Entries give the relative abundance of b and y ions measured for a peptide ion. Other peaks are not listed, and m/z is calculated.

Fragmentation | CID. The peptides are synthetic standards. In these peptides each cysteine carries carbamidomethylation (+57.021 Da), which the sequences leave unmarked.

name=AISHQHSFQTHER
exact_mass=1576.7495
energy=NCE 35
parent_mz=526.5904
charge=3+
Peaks
175.119 : 5 y1
185.128 : 4 b2
221.114 : 2 y3++
272.160 : 3 b3
304.162 : 3 y2
335.667 : 1 y5++
337.672 : 3 b6++
381.188 : 9 b7++
409.219 : 7 b4
441.220 : 9 y3
452.717 : 18 y7++
454.722 : 10 b8++
518.752 : 21 b9++
521.247 : 57 y8++
537.278 : 2 b5
542.268 : 15 y4
569.275 : 3 b10++
585.276 : 7 y9++
637.805 : 3 b11++
653.805 : 15 y10++
670.327 : 13 y5
674.337 : 12 b6
697.321 : 100 y11++
702.326 : 20 b12++
753.863 : 3 y12++
761.369 : 4 b7
817.395 : 6 y6
904.427 : 5 y7
908.437 : 1 b8
1041.486 : 2 y8
$$$$

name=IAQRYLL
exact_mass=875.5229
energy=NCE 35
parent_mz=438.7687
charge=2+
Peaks
132.102 : 21 y1
185.128 : 26 b2
235.148 : 2 b4++
245.186 : 13 y2
282.679 : 2 y4++
313.187 : 5 b3
316.679 : 13 b5++
346.708 : 11 y5++
373.221 : 95 b6++
382.227 : 64 y6++
408.249 : 13 y3
469.288 : 7 b4
564.350 : 15 y4
632.352 : 26 b5
692.409 : 69 y5
745.436 : 100 b6
763.446 : 24 y6
$$$$

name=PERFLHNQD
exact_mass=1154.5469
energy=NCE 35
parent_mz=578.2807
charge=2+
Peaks
227.103 : 3 b2
262.103 : 4 y2
376.146 : 14 y3
383.204 : 9 b3
390.711 : 6 b6++
447.733 : 35 b7++
465.233 : 10 y7++
511.762 : 100 b8++
513.205 : 27 y4
530.272 : 17 b4
626.289 : 4 y5
643.356 : 34 b5
773.358 : 6 y6
780.415 : 57 b6
894.458 : 20 b7
929.459 : 6 y7
1058.501 : 1 y8
$$$$

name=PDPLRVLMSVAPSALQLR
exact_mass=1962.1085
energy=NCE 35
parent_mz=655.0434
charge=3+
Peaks
213.087 : 3 b2
288.203 : 2 y2
392.737 : 41 y7++
396.242 : 1 b7++
416.262 : 4 y3
423.224 : 2 b4
428.256 : 17 y8++
461.763 : 7 b8++
505.279 : 10 b9++
521.306 : 2 y10++
529.346 : 9 y4
554.813 : 27 b10++
579.325 : 7 b5
586.826 : 2 y11++
590.331 : 44 b11++
600.383 : 6 y5
638.858 : 5 b12++
643.368 : 7 y12++
678.393 : 2 b6
682.374 : 2 b13++
687.415 : 9 y6
717.892 : 3 b14++
774.434 : 2 b15++
784.468 : 100 y7
791.477 : 3 b7
838.464 : 3 b16++
855.505 : 26 y8
876.022 : 24 y16++
895.006 : 2 b17++
922.518 : 3 b8
933.535 : 3 y17++
954.573 : 2 y9
1009.550 : 3 b9
1041.605 : 2 y10
1108.618 : 7 b10
1179.655 : 13 b11
$$$$

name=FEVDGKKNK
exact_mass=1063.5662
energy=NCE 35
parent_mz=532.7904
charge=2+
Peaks
261.156 : 13 y2
277.118 : 100 b2
287.687 : 7 y5++
345.201 : 2 y6++
376.187 : 18 b3
389.251 : 14 y3
394.735 : 73 y7++
402.716 : 38 b7++
459.738 : 25 b8++
491.214 : 29 b4
517.346 : 8 y4
548.235 : 3 b5
574.367 : 51 y5
676.330 : 8 b6
689.394 : 46 y6
788.462 : 72 y7
804.425 : 17 b7
917.505 : 8 y8
918.468 : 20 b8
$$$$